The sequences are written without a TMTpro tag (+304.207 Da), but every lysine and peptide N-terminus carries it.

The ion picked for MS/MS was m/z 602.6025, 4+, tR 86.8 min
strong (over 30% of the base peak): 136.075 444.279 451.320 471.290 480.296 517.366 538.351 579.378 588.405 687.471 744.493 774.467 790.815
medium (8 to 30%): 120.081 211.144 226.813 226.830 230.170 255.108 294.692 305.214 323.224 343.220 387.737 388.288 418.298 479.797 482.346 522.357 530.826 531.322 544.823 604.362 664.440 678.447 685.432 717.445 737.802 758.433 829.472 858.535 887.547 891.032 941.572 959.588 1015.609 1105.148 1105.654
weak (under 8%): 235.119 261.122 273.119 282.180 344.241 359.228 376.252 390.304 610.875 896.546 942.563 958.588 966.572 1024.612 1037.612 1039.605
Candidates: {"LVAVGNTFVYPIAGYSK": "confident, 99%"}
Molecular formula: C102[13C]14H181N21[15N]4O29
Theoretical neutral mass: 2406.3808 Da
Precursor error: +0.0 ppm
Intensity explained: 44%
Bonds covered: 13 of 16
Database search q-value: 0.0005
Stretches of unproven order: F8-Y10, G14-Y15
Labelled peaks: 120.081 imm F, 136.075 imm Y, 211.144 internal PI, 255.108 internal GNT-H2O, 261.122 internal YP, 273.119 internal GNT, 282.180 internal PIA, 305.214 intact tag, 390.304 a1, 418.298 b1, 451.320 y1, 517.366 b2, 538.351 y2, 588.405 b3, 687.471 b4, 744.493 b5, 758.433 y4, 829.472 y5, 858.535 b6, 941.572 b7-H2O, 942.563 y6, 959.588 b7, 1039.605 y7

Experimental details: Cleaved with trypsin. The mass spectrometer used for acquisition was Orbitrap Fusion Lumos.